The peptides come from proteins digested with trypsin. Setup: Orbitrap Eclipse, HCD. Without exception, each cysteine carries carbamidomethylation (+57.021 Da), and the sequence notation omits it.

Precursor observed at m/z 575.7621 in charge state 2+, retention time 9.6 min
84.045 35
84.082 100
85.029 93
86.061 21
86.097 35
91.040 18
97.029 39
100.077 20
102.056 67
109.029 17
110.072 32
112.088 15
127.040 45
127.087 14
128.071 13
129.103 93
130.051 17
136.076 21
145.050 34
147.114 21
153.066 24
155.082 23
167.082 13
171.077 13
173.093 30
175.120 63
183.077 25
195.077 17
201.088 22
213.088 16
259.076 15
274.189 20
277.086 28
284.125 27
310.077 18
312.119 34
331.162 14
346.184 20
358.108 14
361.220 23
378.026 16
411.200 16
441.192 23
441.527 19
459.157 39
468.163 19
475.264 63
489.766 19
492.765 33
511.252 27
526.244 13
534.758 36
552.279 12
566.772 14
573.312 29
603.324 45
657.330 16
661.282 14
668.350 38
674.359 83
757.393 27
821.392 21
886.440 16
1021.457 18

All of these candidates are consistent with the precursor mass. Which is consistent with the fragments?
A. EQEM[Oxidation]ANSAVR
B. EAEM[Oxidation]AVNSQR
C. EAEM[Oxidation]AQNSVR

C, peptide EAEM[Oxidation]AQNSVR. The b and y ion matches total 3 for A, 7 for B and 9 for C.

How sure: almost certain, 99%
Interpreted peaks: 84.045 is imm E-H2O, 102.056 is a1, 112.088 is imm R-NH3, 173.093 is a2, 175.120 is y1, 183.077 is b2-H2O, 201.088 is b2, 274.189 is y2, 312.119 is b3-H2O, 361.220 is y3, 411.200 is y7++, 459.157 is b4-H2O, 475.264 is y4, 603.324 is y5, 657.330 is y6-NH3, 674.359 is y6, 757.393 is y7-CH4SO, 821.392 is y7, 886.440 is y8-CH4SO